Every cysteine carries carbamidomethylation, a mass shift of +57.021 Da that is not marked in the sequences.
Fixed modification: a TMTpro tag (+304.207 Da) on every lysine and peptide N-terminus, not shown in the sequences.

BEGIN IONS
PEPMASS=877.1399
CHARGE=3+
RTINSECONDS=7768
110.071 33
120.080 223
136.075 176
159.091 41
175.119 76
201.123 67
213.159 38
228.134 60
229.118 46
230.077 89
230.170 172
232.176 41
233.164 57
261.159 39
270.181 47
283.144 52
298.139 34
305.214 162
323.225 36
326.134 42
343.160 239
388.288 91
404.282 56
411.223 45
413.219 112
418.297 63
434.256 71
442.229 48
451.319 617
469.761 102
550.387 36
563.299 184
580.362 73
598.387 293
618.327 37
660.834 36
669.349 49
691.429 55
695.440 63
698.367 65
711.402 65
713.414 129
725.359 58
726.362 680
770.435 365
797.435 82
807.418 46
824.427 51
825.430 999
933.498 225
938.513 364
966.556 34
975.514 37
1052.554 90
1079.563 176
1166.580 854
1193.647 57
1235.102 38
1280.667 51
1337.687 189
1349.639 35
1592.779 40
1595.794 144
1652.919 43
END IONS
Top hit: EEYVLNDIGVIFYGDFK (almost certain)
PTMs: only the fixed ones
Chemical formula: C112[13C]14H187N21[15N]4O35
Theoretical neutral mass: 2628.3973 Da
Mass error: +0.2 ppm
Taxon: Mus musculus
Measured neutral mass: 2628.398 Da
Fragment matches: 451.32 y1, 598.39 y2, 713.41 y3, 770.44 y4, 933.50 y5, 1193.65 y7, 434.26 b1, 563.30 b2, 726.36 b3, 825.43 b4, 938.51 b5, 1052.55 b6, 1280.67 b8, 1337.69 b9, 807.42 b4-H2O, 698.37 a3, 797.44 a4, 201.12 int DI-CO, 213.16 int VL, 228.13 int LN, 229.12 int DI, 230.08 int ND, 233.16 int IF-CO, 261.16 int IF, 270.18 int IGV, 343.16 int LND, 442.23 int VLND, 120.08 Imm-F, 136.08 Imm-Y, 305.21 cleaved tag

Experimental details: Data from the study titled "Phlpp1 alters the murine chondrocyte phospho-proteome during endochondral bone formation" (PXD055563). Taxon: Mus musculus. The sample: material: chondrocytes; extract: total protein (unenriched); fraction: 05. Protease used: trypsin. Acquisition was done on Orbitrap Fusion Lumos.